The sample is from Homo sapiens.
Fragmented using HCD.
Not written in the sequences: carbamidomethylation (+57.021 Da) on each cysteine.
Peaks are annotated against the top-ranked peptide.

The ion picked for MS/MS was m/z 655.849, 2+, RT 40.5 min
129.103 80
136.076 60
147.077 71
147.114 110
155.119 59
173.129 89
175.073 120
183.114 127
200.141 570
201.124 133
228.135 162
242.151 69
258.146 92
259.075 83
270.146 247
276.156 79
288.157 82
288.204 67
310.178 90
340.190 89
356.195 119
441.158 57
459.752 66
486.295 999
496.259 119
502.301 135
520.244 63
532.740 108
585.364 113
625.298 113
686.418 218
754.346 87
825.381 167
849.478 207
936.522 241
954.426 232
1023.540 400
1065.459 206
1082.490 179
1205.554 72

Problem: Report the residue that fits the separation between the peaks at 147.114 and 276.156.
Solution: The gap equals 129.042 and corresponds to glutamate (E), which has a residue mass of 129.043.

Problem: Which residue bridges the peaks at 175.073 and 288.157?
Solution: The gap comes to 113.084. The residue that fits is leucine or isoleucine (L/I), residue mass 113.084.

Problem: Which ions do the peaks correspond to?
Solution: y1-18 (129.103), immonium Y (136.076), a2 (147.077), y1 (147.114), internal-SL-28 (173.129), b2 (175.073), internal-SL-18 (183.114), internal-SL (201.124), y2-18 (258.146), b3-18 (270.146), y2 (276.156), b3 (288.157), internal-PLE (340.190), y8-18^2 (459.752), y4 (486.295), y5 (585.364), y6 (686.418), y7 (849.478), y9 (1023.540)

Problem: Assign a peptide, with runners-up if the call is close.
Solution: SSLSSYTVPLEK - very strong, 99%

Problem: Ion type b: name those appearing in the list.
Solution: b2 and b3.